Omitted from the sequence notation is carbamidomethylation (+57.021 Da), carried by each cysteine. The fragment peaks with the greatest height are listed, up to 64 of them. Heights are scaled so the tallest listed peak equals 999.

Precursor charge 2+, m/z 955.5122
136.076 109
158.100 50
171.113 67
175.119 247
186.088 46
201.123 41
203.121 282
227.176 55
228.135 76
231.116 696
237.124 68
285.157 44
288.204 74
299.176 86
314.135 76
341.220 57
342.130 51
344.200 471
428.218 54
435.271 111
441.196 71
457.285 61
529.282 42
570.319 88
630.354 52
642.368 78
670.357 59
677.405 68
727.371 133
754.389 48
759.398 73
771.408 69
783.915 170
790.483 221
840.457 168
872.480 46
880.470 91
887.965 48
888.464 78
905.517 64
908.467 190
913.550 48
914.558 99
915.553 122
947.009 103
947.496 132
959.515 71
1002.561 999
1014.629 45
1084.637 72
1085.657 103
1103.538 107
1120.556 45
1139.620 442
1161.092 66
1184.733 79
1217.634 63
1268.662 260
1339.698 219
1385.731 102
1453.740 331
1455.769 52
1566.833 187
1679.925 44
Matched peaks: 175.119: y1 +R, 288.204: y2 +I, 435.271: y3 +F, 677.405: y5 +LE, 790.483: y6 +I, 905.517: y7 +D, 1002.561: y8 +P, 1139.620: y9 +H, 570.319: y9^2+, 1268.662: y10 +E, 1339.698: y11 +A, 670.357: y11^2+, 1453.740: y12 +N, 727.371: y12^2+, 1566.833: y13 +L, 783.915: y13^2+, 1679.925: y14 +I, 840.457: y14^2+, 231.116: b2 +MV, 344.200: b3 +I, 457.285: b4 +L, 642.368: b6 +NA, 771.408: b7 +E, 908.467: b8 +H, 1120.556: b10 +PD, 754.389: b7-NH3, 1103.538: b10-NH3, 203.121: a2, 880.470: a8, 947.009: prec-NH3^2+, 186.088: NA internal, 227.176: IL internal, 228.135: LN internal, 341.220: ILN internal
First choice: MVILNAEHPDILEFIR [99%]
Modified residues: none
Chemical formula: C87H140N22O24S
Calculated mass: 1909.0132 Da
Precursor error: -1.7 ppm
Intensity explained: 75%
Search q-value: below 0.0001
Taxon: Myxococcus xanthus
Observed mass: 1909.010 Da

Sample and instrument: Sampled organism(s): Myxococcus xanthus DK 1622. Experimental condition: strain: DK1622 derivative. Protein cleavage by trypsin. Instrument | Q Exactive.